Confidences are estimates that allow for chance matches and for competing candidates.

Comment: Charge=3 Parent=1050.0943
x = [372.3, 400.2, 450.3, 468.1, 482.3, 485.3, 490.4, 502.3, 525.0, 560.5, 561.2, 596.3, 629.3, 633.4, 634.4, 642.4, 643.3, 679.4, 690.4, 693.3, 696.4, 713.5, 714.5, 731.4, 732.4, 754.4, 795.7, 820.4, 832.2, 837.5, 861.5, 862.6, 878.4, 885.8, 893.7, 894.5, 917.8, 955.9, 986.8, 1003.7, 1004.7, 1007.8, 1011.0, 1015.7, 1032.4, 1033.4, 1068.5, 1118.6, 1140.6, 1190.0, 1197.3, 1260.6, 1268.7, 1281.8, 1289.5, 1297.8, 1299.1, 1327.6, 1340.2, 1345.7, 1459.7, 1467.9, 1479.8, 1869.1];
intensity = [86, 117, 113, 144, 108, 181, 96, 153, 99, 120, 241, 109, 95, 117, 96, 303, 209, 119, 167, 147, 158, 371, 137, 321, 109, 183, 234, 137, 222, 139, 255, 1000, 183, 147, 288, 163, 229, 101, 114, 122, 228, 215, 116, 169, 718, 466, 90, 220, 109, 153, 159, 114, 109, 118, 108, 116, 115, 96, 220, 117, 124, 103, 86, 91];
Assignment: YNNYSNNNQSYNYNNYNSYNTNSYR
ID confidence: highly likely
Runners-up: none
PTMs: none | Calculated monoisotopic mass: 3147.2615 Da | Share of listed intensity explained: 13% | Bond coverage: 8 of 24 | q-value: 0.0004 | Source protein: Staphylococcal secretory antigen ssaA2 (ssaA2, Q99RX4)
Fragment matches: 642.4 b5; 754.4 y6; 820.4 b13^2+; 1004.7 y8; 1118.6 y9; 1197.3 y19^2+; 1281.8 y10; 1297.8 y21^2+

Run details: Sampled organism(s): Staphylococcus aureus subsp. aureus str. Newman. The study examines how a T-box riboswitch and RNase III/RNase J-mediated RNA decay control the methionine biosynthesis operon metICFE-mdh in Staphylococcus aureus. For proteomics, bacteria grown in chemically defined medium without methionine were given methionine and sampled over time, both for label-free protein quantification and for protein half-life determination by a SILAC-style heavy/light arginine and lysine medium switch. Conditions of this sample: strain: Newman; material: cells; medium: chemically defined medium without methionine; treatment: methionine addition after methionine deprivation; dose: 10 mM methionine. Enzyme: trypsin. Fragment m/z values are accurate only to about 0.5.